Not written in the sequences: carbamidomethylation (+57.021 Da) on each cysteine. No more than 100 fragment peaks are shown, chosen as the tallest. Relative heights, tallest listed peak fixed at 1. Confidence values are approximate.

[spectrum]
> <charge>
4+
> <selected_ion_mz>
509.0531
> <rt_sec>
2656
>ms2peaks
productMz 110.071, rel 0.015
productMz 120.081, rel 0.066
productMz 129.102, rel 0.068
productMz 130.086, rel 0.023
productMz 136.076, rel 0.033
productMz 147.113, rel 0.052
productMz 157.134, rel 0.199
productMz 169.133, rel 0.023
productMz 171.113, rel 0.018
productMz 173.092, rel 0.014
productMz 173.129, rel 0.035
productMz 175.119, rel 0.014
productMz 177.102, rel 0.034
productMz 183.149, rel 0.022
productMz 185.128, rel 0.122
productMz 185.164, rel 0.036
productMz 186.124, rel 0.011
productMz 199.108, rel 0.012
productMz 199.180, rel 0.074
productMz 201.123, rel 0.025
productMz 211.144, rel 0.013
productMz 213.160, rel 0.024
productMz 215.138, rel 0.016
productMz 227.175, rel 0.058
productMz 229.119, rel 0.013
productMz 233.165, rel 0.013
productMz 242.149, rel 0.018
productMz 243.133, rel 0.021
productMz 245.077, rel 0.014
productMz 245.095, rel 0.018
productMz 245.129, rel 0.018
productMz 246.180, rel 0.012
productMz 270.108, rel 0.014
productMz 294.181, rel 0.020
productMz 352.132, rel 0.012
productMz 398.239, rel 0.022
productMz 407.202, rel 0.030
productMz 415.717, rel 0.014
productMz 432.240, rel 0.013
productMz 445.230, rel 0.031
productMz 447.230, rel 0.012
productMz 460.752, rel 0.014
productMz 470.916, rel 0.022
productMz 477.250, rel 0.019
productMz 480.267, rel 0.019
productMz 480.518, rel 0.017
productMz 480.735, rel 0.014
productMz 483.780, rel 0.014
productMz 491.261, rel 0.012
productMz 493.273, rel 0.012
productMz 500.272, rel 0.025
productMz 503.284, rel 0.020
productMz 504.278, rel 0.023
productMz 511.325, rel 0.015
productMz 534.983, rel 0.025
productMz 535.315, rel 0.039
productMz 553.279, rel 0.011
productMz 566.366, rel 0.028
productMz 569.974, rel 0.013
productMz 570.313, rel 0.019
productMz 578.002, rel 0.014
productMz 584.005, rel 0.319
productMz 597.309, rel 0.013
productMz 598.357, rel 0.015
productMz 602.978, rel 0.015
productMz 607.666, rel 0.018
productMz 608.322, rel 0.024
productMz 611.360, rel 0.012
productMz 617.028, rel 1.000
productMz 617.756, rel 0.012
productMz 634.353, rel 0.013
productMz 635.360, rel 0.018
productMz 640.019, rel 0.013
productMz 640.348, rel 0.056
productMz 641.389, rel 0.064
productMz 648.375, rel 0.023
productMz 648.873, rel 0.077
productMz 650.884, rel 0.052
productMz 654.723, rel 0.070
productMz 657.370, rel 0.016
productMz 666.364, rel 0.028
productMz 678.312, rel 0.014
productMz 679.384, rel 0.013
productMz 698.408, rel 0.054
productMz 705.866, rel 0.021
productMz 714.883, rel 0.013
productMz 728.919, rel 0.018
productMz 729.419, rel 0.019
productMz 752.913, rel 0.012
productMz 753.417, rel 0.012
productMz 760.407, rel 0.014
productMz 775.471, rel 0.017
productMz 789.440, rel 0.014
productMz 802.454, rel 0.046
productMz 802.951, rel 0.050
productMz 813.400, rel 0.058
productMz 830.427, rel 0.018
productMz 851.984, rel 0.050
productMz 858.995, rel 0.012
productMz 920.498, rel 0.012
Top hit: ALVFTSRPVRVAETIFVK - 0.90
Mods: none
Observed mass: 2032.183 Da
Residues whose order the peaks leave open: T5-F16
Labelled peaks:
147.11	y1
246.18	y2
534.98	y14+++
584.01	y15+++
617.03	y16+++
654.72	y17+++
185.13	b2
129.10	y1-H2O
130.09	y1-NH3
157.13	a2
171.11	VA internal
185.16	LV-CO internal
213.16	LV internal
215.14	TI internal
120.08	immonium F
535.32	y14+++ iso1

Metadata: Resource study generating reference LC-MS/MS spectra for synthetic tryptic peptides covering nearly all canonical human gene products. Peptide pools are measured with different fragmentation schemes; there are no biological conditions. Sample conditions: run type: standard. Note that fragmentation was by HCD. Sample: chemically synthesised peptides.